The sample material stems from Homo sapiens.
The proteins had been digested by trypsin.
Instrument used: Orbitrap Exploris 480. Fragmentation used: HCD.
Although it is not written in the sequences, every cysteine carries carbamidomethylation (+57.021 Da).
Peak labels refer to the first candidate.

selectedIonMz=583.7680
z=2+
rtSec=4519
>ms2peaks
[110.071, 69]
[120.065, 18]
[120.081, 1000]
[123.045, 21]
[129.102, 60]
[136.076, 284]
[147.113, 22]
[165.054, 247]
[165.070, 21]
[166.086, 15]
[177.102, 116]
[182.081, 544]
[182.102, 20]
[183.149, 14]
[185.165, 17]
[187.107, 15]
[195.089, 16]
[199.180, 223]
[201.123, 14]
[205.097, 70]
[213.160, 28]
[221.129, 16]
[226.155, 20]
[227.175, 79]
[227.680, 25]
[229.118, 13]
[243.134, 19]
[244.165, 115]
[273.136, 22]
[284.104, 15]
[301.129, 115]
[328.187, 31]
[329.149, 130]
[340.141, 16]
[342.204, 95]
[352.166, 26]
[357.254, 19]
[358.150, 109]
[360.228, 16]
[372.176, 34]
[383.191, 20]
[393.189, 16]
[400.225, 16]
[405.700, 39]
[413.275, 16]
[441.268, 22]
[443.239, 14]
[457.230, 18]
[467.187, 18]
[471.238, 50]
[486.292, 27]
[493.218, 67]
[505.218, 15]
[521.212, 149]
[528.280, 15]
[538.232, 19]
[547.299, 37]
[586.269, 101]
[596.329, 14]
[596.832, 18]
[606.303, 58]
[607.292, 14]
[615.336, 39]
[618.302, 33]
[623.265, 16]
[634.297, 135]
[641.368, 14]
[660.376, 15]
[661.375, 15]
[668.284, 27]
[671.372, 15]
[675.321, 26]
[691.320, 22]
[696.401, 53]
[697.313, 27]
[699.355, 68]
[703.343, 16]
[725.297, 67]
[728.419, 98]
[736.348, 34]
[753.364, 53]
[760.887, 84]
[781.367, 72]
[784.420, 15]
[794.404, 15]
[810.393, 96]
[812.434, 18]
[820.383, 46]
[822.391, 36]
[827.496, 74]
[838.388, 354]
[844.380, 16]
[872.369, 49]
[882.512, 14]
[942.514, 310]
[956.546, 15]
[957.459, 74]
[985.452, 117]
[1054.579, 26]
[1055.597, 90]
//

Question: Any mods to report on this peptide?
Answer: Modifications to report: none.

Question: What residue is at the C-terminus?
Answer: Y = tyrosine.

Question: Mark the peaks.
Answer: 110.07 is imm. H; 120.08 is imm. F; 136.08 is imm. Y; 177.10 is int(FG-CO); 182.08 is y1+; 195.09 is int(HG); 205.10 is int(FG); 273.14 is a2+; 301.13 is b2+; 329.15 is y2+; 340.14 is b3-H2O+; 352.17 is int(FGF); 358.15 is b3+; 493.22 is a4+; 521.21 is b4+; 606.30 is a5+; 634.30 is b5+; 781.37 is b6+; 810.39 is a7+; 820.38 is b7-H2O+; 838.39 is b7+; 957.46 is a8+; 985.45 is b8+

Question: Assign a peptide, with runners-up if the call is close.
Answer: YHGYIFGFY
Estimated confidence: 99%

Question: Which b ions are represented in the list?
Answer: b2, b3, b4, b5, b6, b7 and b8.